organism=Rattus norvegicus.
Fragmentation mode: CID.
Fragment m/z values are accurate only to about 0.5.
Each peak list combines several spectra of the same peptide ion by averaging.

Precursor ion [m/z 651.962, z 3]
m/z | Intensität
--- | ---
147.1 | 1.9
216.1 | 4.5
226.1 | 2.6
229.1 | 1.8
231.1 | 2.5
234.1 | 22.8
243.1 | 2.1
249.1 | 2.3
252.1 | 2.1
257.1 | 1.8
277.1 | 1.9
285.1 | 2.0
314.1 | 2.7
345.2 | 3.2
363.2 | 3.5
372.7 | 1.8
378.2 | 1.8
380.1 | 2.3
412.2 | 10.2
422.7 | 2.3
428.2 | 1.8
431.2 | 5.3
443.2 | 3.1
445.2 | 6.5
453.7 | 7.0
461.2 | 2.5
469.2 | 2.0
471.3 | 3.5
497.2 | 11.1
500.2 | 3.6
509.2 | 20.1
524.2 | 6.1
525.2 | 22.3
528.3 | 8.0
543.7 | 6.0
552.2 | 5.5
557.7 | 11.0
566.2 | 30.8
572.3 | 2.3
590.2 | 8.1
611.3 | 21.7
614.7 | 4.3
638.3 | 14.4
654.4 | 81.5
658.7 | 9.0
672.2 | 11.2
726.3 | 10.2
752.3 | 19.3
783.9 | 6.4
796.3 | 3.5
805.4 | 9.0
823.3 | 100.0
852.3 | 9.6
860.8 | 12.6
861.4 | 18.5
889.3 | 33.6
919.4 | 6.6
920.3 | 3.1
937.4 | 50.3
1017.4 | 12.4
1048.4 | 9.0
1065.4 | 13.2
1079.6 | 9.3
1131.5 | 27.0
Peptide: Q[Gln->pyro-Glu]FEHLNHQNPDTFESK (confidence 99%)
Theoretical neutral mass: 1952.8653 Da
Explained intensity: 74%
From protein: Nucleobindin-2 (Nucb2, Q9JI85)
Location: 138-153
Order taken from the database: Q1-E3, T12-F13
Fragment annotation: 823.3 [y7], 937.4 [y8], 889.3 [b7], 566.2 [b9++ or y14+++], 1131.5 [b9], 234.1 [y2], 525.2 [b4], 611.3 [y5], 509.2 [b8++], 752.3 [b6], 638.3 [b5], 1065.4 [y9], 860.8 [b14++], 1017.4 [b8], 672.2 [b11++], 497.2 [a4], 557.7 [b9-NH3++ or b9-H2O++], 726.3 [y6], 412.2 [y7++], 852.3 [b14-NH3++ or b14-H2O++], 805.4 [y7-H2O], 658.7 [y11++], 1048.4 [y9-NH3], 919.4 [y8-H2O], 445.2 [b7++], 783.9 [y13++], 524.2 [y9-H2O++], 216.1 [y2-H2O], 614.7 [b10++], 500.2 [b8-H2O++], 796.3 [b13++], 363.2 [y3], 345.2 [y3-H2O], 231.1 [a2], 469.2 [y8++], 147.1 [y1]